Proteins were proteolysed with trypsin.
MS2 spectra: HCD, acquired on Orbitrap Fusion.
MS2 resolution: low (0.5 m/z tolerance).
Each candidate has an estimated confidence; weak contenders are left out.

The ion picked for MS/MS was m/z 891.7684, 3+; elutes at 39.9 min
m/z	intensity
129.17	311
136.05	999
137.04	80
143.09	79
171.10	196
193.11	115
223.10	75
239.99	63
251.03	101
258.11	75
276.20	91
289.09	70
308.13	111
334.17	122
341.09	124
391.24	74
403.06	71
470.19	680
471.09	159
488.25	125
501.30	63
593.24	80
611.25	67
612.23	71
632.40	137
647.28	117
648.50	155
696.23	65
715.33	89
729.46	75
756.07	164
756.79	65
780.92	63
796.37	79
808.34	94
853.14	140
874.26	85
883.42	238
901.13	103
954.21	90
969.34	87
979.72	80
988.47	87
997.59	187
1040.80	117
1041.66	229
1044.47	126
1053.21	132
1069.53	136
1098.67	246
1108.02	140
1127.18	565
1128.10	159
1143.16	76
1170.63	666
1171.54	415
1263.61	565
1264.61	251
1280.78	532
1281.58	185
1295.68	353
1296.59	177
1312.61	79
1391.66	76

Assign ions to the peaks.
y2 +EK at 276.20; y3 +D at 391.24; y5 +QK at 647.28; y7 2+ +YE at 470.19; y10 +PLN at 1263.61; y10 2+ at 632.40; y11 +K at 1391.66; y11 2+ at 696.23; y13 2+ +SL at 796.37; y14 2+ +I at 853.14; y16 2+ +SD at 954.21; y17 2+ +S at 997.59; y19 2+ +DS at 1098.67; y20 2+ +G at 1127.18; y21 2+ +S at 1170.63; y21 3+ at 780.92; y23 2+ +GY at 1280.78; b2 +IG at 171.10; b3 +Y at 334.17; b6 +SGD at 593.24; b10 at 969.34; y1-H2O at 129.17; y2-H2O at 258.11; y4-H2O at 501.30; y17-H2O 2+ at 988.47; b4-H2O at 403.06; a2 at 143.09; imm Y at 136.05; y10 13C at 1264.61

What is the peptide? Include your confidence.
IGYSGDSSSDISLKPLNYEQKDEK (near certain)

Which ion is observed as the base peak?
m/z 136.05: imm Y, the immonium ion of tyrosine.

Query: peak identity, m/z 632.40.
Peak at m/z 632.40, assigned y10 2+: the last 10 residues (PLNYEQKDEK), charge 2+.